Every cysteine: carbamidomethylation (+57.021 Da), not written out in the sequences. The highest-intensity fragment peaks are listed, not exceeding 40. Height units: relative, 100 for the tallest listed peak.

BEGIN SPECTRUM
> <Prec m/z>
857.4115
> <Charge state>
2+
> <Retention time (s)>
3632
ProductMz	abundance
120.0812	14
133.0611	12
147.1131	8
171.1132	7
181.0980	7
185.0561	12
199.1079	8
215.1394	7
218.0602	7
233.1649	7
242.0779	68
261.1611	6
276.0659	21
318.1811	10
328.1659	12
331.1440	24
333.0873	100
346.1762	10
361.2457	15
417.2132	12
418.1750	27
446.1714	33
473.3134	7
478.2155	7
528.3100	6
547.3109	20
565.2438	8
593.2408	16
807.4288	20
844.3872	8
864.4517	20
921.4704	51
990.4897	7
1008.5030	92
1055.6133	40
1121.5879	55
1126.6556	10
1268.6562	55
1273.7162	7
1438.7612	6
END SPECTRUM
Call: DCGLFLSGGPYGETIK - secure, 99%
Calculated monoisotopic mass: 1712.8080 Da | Precursor mass error: +0.3 ppm | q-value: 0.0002 | Observed mass: 1712.808 Da | Stretches of unproven order: D1-C2, P10-Y11, G12-E13, T14-I15
Assignments:
b3 333.0873
y10 1008.5030
y11 1121.5879
y12 1268.6562
y9 921.4704
b4 446.1714
a4 418.1750
int. CGL 331.1440
b2 276.0659
y7 807.4288
y8 864.4517
y5 547.3109
b5 593.2408
y3 361.2457
imm(F) 120.0812
int. GLF 318.1811
y1 147.1131
a5 565.2438
int. CG 218.0602
int. LF-CO 233.1649
int. TI 215.1394
int. GL 171.1132
y10-H2O 990.4897
int. CGLF 478.2155
y14 1438.7612
int. LF 261.1611
Further peaks fit a co-eluting peptide: EIPTFAPGDTIVVQVK, 2+, precursor 857.48. Ions: y4 473.3134, y10 1055.6133, y11 1126.6556, y12 1273.7162

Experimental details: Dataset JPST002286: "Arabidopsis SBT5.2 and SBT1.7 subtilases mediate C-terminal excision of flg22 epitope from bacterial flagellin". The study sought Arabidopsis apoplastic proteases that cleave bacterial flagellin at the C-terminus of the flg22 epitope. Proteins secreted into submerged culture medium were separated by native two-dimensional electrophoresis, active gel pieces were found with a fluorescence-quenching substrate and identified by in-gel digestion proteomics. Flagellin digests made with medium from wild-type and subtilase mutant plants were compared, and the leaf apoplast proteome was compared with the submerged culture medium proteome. Protease used: trypsin. Tandem mass spectra were obtained on Q Exactive by means of HCD fragmentation.